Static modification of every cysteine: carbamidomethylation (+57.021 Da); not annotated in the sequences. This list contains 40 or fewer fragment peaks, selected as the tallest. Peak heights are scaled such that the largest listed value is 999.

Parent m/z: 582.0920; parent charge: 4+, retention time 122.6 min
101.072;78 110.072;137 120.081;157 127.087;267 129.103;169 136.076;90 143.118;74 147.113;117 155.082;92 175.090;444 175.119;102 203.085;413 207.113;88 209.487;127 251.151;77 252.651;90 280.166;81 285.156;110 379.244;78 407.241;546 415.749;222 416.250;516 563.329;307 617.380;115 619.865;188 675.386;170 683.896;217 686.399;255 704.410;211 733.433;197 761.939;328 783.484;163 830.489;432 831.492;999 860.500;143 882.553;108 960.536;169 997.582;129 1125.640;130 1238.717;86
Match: HLGVPLSVGVQLQDVPRGQVVK
Match confidence: 99%
PTMs: none; Monoisotopic mass: 2324.3328 Da; Error: +2.6 ppm; Precursor neutral mass: 2324.339 Da; Residues whose order the peaks leave open: H1-L2, G3-V4, P16-V21
Identified fragments:
407.241 b4
761.939 y14++
563.329 y10++
686.399 b7-H2O
683.896 y12++
704.410 b7
733.433 y13++
619.865 y11++
675.386 y12-NH3++
129.103 y1-H2O
783.484 y7
860.500 b9
110.072 immonium H
1125.640 y10
997.582 y9
147.113 y1
617.380 b6
285.156 internal-GVQ
882.553 y8
252.651 b5++
1238.717 y11
101.072 immonium Q
379.244 a4
251.151 b2

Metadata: Organism of origin: Homo sapiens. Conditions of this sample: material: stimulated saliva; extract: LysC and trypsin digest; method: nano-LC C18 reversed phase, Q Exactive HF, top12 DDA HCD. Which fragmentation method? HCD.